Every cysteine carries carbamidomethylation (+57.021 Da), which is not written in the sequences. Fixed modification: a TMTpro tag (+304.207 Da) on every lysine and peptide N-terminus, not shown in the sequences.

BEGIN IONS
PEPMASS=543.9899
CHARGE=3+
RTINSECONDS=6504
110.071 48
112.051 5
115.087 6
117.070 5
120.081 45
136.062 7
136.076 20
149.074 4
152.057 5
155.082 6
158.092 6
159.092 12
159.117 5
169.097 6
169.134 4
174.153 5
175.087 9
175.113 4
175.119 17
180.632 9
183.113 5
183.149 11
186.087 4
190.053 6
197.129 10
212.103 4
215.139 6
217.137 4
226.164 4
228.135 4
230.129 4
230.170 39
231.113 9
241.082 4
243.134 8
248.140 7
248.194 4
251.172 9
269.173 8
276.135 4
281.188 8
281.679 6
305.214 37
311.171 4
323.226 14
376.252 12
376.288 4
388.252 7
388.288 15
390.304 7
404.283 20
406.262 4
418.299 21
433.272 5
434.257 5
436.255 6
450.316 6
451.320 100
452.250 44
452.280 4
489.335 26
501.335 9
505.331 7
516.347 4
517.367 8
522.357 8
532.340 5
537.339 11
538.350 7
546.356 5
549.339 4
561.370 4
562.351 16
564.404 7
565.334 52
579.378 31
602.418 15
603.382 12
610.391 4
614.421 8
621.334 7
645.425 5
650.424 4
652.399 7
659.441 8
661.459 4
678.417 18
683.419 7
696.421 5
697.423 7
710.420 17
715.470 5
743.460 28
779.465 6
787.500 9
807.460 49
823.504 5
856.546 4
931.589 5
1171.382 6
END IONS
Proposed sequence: M(ox)ILEIMQK [almost certain]
Elemental formula: C60[13C]14H130N12[15N]4O19S2; Theoretical neutral mass: 1628.9491 Da; Precursor mass error: -0.7 ppm; Matched intensity: 39%; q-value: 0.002; Neutral mass: 1628.948 Da
Interpreted peaks: {"451.320": "y1", "226.164": "y1(2+)", "579.378": "y2", "710.420": "y3", "823.504": "y4", "452.250": "b1", "565.334": "b2", "678.417": "b3", "807.460": "b4", "561.370": "y2-18", "562.351": "y2-17", "281.679": "y2-17(2+)", "501.335": "b2-64", "614.421": "b3-64", "743.460": "b4-64", "856.546": "b5-64", "537.339": "a2", "650.424": "a3", "779.465": "a4", "305.214": "whole tag"}

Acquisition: Sampled organism(s): Homo sapiens. The protease used was trypsin. The spectra come from Orbitrap Exploris 480, and fragmentation was by HCD.